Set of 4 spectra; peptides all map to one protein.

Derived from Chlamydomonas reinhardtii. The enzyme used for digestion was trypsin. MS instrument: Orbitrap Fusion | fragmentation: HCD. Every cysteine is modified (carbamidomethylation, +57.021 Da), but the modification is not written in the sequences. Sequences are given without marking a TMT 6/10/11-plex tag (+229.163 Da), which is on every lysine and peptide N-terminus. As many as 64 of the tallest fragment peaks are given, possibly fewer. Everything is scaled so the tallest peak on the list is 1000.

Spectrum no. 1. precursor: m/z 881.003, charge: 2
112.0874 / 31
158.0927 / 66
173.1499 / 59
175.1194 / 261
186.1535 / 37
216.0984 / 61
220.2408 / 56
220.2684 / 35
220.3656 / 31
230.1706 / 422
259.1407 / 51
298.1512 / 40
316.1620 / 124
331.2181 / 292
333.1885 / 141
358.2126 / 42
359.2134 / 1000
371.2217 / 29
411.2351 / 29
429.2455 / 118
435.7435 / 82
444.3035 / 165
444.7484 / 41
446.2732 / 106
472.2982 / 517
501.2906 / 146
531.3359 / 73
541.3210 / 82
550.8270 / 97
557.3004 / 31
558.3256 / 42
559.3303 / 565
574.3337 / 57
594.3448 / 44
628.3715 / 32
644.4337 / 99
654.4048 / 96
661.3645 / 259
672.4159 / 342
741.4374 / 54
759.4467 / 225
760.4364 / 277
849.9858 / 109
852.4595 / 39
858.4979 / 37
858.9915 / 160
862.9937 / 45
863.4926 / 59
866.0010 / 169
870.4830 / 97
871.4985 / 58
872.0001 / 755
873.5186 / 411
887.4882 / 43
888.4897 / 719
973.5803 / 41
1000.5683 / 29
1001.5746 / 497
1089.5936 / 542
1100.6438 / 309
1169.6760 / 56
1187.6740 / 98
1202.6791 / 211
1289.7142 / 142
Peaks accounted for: y1 = 175.1194, y3 = 333.1885, y4 = 446.2732, y5 = 574.3337, y6 = 661.3645, y7 = 760.4364, y8 = 873.5186, y10 = 1089.5936, y11 = 1202.6791, y12 = 1289.7142, b1 = 359.2134, b2 = 472.2982, b3 = 559.3303, b4 = 672.4159, b5 = 759.4467, b6 = 888.4897, b7 = 1001.5746, b8 = 1100.6438, b9 = 1187.6740, y1-NH3 = 158.0927, y2-NH3 = 259.1407, y3-NH3 = 316.1620, y4-NH3 = 429.2455, y5-NH3 = 557.3004, b3-H2O = 541.3210, b4-H2O = 654.4048, b5-H2O = 741.4374, b6-H2O = 870.4830, a1 = 331.2181, a2 = 444.3035, a3 = 531.3359, a7 = 973.5803, parent-H2O²⁺ = 872.0001, internal SQ = 216.0984, imm(R-NH3) = 112.0874, whole tag = 230.1706
Assignment: ELSLSEIVSQIGTR
Chance of being right: 99%

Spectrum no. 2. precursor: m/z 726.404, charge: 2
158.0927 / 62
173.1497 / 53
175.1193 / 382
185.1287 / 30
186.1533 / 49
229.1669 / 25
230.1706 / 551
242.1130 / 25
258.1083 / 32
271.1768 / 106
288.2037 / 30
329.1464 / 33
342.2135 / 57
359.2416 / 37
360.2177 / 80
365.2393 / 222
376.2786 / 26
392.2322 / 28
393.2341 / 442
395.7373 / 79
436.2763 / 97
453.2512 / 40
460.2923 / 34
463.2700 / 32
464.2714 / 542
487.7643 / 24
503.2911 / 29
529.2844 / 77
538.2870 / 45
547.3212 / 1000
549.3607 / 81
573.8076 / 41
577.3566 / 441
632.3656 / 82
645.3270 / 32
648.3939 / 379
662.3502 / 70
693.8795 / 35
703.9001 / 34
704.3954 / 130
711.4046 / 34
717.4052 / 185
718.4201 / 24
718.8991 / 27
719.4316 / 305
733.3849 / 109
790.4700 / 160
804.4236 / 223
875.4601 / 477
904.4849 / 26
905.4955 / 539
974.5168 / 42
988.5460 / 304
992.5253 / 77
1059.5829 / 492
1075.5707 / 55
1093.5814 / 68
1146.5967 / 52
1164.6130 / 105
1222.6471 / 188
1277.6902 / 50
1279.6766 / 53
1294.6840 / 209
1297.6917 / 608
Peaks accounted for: y1 = 175.1193, y2 = 288.2037, y3 = 359.2416, y4 = 460.2923, y5 = 547.3212, y6 = 662.3502, y7 = 733.3849, y8 = 804.4236, y9 = 875.4601, y10 = 988.5460, y11 = 1059.5829, b1 = 393.2341, b2 = 464.2714, b3 = 577.3566, b4 = 648.3939, b5 = 719.4316, b6 = 790.4700, b7 = 905.4955, b8 = 992.5253, b9 = 1093.5814, b10 = 1164.6130, b11 = 1277.6902, y1-NH3 = 158.0927, y2-NH3 = 271.1768, y3-NH3 = 342.2135, y6-NH3 = 645.3270, b8-H2O = 974.5168, b9-H2O = 1075.5707, b10-H2O = 1146.5967, a1 = 365.2393, a2 = 436.2763, a3 = 549.3607, parent-H2O²⁺ = 717.4052, internal AI = 185.1287, internal AAD = 258.1083, internal AAAD = 329.1464, whole tag = 230.1706
Assignment: YAIAAADSTALR
Chance of being right: 99%

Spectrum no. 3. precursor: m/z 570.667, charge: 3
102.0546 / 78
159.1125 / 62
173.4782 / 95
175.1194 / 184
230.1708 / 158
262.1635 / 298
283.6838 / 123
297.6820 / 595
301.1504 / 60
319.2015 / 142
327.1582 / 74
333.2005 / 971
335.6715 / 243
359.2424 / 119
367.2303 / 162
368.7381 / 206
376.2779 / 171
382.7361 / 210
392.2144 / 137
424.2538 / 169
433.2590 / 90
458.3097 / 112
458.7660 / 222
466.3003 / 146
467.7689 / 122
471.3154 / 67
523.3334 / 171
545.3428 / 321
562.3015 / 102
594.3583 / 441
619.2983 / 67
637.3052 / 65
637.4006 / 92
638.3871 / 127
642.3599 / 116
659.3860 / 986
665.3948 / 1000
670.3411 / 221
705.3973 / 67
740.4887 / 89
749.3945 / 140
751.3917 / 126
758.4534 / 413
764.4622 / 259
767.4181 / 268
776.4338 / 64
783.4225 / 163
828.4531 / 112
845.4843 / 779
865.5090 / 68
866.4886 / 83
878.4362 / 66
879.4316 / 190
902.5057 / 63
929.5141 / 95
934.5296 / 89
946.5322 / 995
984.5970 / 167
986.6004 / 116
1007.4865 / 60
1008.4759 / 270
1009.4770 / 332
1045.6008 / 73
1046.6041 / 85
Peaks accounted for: y1 = 175.1194, y3 = 359.2424, y4 = 458.3097, y5 = 545.3428, y6 = 659.3860, y7 = 758.4534, y8 = 845.4843, y9 = 946.5322, y10 = 1045.6008, b1 = 367.2303, b2 = 466.3003, b3²⁺ = 262.1635, b4 = 594.3583, b4²⁺ = 297.6820, b5 = 665.3948, b5²⁺ = 333.2005, b6 = 764.4622, b6²⁺ = 382.7361, b7 = 865.5090, b7²⁺ = 433.2590, y6-NH3 = 642.3599, y8-NH3 = 828.4531, y9-NH3 = 929.5141, b7-H2O²⁺ = 424.2538, b8-H2O = 934.5296, b8-H2O²⁺ = 467.7689, a5 = 637.4006, internal SVN = 301.1504, whole tag = 230.1708, y10+i = 1046.6041
Assignment: HVGAAVTSVNSVLAR
Chance of being right: 99%

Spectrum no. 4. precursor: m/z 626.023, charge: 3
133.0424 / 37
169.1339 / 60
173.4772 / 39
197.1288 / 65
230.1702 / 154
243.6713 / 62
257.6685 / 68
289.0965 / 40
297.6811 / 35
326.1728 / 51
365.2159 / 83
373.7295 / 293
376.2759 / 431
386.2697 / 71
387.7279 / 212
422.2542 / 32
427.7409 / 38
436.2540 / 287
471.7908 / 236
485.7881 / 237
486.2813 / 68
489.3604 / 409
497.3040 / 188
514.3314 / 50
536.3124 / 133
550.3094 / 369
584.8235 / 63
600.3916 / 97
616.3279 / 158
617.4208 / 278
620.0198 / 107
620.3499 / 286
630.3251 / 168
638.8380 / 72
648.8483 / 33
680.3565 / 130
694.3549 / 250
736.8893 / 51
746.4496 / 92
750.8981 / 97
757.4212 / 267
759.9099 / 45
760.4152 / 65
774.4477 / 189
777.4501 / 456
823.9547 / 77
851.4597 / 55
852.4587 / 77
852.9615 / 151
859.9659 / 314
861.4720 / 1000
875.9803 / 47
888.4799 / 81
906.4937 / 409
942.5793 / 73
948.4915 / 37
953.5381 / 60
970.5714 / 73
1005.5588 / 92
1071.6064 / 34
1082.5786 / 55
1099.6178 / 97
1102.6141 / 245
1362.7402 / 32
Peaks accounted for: y1 = 376.2759, y2 = 489.3604, y3 = 617.4208, y4 = 777.4501, y5 = 906.4937, y6 = 1005.5588, y7 = 1102.6141, y9 = 1362.7402, b1 = 386.2697, b2 = 514.3314, b2²⁺ = 257.6685, b4 = 774.4477, b4²⁺ = 387.7279, b5²⁺ = 436.2540, b6 = 970.5714, b6²⁺ = 485.7881, b7 = 1099.6178, b7²⁺ = 550.3094, b8²⁺ = 630.3251, b9²⁺ = 694.3549, b10²⁺ = 750.8981, y3-NH3 = 600.3916, y5-H2O = 888.4799, y10-H2O²⁺ = 736.8893, b2-NH3 = 497.3040, b3-NH3²⁺ = 297.6811, b4-NH3 = 757.4212, b5-NH3²⁺ = 427.7409, b6-NH3 = 953.5381, b7-NH3 = 1082.5786, a4 = 746.4496, a6 = 942.5793, parent-H2O³⁺ = 620.0198, parent-NH3³⁺ = 620.3499, internal PV-CO = 169.1339, internal PV = 197.1288, internal CQ = 289.0965, internal PVE = 326.1728, imm(C(cam)) = 133.0424, whole tag = 230.1702
Assignment: RQPYPVECQLK
Chance of being right: 99%

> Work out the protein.
superoxide dismutase (MSD3, A8J3M8).

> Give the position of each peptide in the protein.
RQPYPVECQLK (30-40), HVGAAVTSVNSVLAR (73-87), ELSLSEIVSQIGTR (93-106), YAIAAADSTALR (112-123).

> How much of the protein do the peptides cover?
The peptides include 52 of the 287 residues of the protein (18%).